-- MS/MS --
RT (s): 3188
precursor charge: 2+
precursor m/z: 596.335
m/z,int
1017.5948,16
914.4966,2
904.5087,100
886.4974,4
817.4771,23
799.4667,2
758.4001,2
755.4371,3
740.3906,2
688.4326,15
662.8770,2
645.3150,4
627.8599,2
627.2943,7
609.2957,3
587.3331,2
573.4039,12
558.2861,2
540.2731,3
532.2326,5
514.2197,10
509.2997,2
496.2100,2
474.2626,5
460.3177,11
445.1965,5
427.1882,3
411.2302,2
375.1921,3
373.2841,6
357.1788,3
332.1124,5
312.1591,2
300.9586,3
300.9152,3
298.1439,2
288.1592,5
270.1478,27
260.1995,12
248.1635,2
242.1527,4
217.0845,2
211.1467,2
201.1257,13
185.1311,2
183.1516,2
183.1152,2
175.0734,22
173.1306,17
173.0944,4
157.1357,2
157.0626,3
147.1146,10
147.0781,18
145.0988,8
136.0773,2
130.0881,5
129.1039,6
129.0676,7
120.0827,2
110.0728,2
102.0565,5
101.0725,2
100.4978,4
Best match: SSISEDLSILK (prob. 0.99)
Formula: C51H90N12O20
Calculated mass: 1190.6394 Da
Share of listed intensity explained: 76%
Backbone bonds with an ion: 9 of 10
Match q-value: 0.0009
Order taken from the database: none
Interpreted peaks:
102.0565  E immonium
129.1039  y1-18
130.0881  y1-17
147.0781  a2
147.1146  y1
157.0626  b2-18
173.1306  int(SI-28)
175.0734  b2
183.1152  int(SI-18)
201.1257  int(SI)
217.0845  int(SE)
260.1995  y2
270.1478  b3-18
288.1592  b3
332.1124  int(SED)
357.1788  b4-18
373.2841  y3
375.1921  b4
445.1965  int(ISED)
460.3177  y4
509.2997  y9^2+
573.4039  y5
587.3331  precursor-18^2+
688.4326  y6
799.4667  y7-18
817.4771  y7
886.4974  y8-18
904.5087  y8
1017.5948  y9

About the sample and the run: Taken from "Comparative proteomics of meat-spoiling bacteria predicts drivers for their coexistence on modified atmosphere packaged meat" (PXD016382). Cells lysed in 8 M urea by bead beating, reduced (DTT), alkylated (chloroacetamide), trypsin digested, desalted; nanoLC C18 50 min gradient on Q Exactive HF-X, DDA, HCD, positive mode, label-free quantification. Conditions of this sample: material: bacterial cells; medium: meat simulation medium; time: exponential growth phase. Digestion: trypsin. Instrument = Q Exactive HF-X; fragmentation = HCD.